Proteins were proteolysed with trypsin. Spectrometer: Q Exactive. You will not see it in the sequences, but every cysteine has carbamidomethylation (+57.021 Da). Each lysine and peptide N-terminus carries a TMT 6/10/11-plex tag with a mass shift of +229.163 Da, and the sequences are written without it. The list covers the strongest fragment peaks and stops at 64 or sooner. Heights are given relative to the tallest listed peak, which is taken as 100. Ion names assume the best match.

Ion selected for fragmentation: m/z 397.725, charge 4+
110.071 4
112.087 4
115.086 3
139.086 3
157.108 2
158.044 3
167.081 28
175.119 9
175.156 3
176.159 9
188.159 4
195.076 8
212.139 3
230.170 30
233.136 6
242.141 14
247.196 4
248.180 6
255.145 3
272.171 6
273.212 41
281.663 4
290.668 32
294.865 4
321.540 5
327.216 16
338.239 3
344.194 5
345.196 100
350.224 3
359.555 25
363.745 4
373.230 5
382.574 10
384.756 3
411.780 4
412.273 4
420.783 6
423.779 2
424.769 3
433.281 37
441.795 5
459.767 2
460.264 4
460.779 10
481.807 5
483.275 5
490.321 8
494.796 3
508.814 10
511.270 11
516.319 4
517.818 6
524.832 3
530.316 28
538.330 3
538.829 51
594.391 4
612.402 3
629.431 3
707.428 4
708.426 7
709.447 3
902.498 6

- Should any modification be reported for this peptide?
  Yes (phosphorylation on S3).

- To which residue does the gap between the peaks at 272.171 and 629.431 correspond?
  The step is 357.260; lysine (K) with a TMT 6/10/11-plex tag has residue mass 357.258 and matches it.

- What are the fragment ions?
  [(175.119, "y1"), (272.171, "y2"), (629.431, "y3"), (441.795, "y5(2+)"), (294.865, "y5(3+)"), (490.321, "y6(2+)"), (327.216, "y6(3+)"), (345.196, "b1"), (157.108, "y1-18"), (255.145, "y2-17"), (612.402, "y3-17"), (384.756, "y4-17(2+)"), (433.281, "y5-17(2+)"), (481.807, "y6-17(2+)"), (524.832, "y7-98(2+)"), (511.270, "b3-98"), (373.230, "precursor-98(4+)"), (112.087, "imm(R-17)"), (230.170, "whole tag")]

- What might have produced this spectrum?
  DPS(+79.97)PPRKPR
Assignment confidence: 99%

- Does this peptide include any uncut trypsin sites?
  1, namely after R6.

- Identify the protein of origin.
  Nucleolar MIF4G domain-containing protein 1 (NOM1, Q5C9Z4), residues 137 to 145.

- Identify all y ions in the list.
  y1, y2, y3, y5 and y6.